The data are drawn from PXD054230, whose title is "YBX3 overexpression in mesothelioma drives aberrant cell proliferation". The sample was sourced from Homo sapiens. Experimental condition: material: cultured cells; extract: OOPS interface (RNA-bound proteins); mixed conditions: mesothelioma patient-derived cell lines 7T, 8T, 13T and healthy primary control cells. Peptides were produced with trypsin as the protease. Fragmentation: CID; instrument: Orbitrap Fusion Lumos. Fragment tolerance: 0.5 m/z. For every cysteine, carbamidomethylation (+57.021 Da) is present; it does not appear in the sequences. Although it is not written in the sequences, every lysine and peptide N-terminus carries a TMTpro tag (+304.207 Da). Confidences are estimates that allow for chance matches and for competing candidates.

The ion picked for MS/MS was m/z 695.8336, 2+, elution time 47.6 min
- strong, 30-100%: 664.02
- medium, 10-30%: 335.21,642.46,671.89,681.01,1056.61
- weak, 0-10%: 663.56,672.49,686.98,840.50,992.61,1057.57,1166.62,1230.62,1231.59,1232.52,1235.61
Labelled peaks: 335.21 [y2 +CR], 664.02 [y5 +ITD], 840.50 [b5], 1056.61 [b7 +TD], 686.98 [precursor-H2O++], 1057.57 [b7 M+1]
Potential peptides:
1) STM[Oxidation]SITDCR (prob. 40%)